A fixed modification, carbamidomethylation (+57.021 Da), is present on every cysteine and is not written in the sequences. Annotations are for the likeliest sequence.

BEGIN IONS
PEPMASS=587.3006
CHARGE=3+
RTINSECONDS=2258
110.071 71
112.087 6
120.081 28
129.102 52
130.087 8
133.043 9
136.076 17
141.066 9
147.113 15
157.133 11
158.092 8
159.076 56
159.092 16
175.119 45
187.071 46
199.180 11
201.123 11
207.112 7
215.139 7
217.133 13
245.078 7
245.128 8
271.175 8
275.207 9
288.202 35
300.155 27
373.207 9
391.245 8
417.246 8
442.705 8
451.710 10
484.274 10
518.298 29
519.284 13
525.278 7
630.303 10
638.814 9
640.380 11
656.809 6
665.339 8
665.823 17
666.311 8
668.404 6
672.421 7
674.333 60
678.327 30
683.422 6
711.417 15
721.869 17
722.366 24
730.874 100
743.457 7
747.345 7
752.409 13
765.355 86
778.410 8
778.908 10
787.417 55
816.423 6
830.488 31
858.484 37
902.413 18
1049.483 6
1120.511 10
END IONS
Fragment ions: y1 at 175.119, y2 at 288.202, y3 at 417.246, y4 at 518.298, y5 at 678.327, y6 at 765.355, y7 at 902.413, y7²⁺ at 451.710, y8 at 1049.483, y9 at 1120.511, y10²⁺ at 638.814, y11²⁺ at 674.333, y12²⁺ at 730.874, y13²⁺ at 787.417, y13³⁺ at 525.278, b2 at 187.071, b3 at 300.155, b5 at 484.274, b6 at 640.380, b7 at 711.417, b8 at 858.484, y1-NH3 at 158.092, y2-NH3 at 271.175, y6-H2O at 747.345, y7-H2O²⁺ at 442.705, y10-NH3²⁺ at 630.303, y11-NH3²⁺ at 665.823, y12-H2O²⁺ at 721.869, y12-NH3²⁺ at 722.366, y13-H2O²⁺ at 778.410, y13-NH3²⁺ at 778.908, a2 at 159.076, a7 at 683.422, a8 at 830.488, H immonium at 110.071, R-NH3 immonium at 112.087, F immonium at 120.081, C(cam) immonium at 133.043
Top hit: DALLARAFHSCTELR
How sure: high, 99%
PTMs: only the fixed ones
Monoisotopic mass: 1758.8835 Da
Error: -2.0 ppm
Share of listed intensity explained: 77%
Order taken from the database: D1-A2

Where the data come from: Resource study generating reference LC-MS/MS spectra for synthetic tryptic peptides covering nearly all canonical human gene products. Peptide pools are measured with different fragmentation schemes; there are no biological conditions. Experimental condition: run type: standard. Frag. method: HCD. Source: synthetic peptides.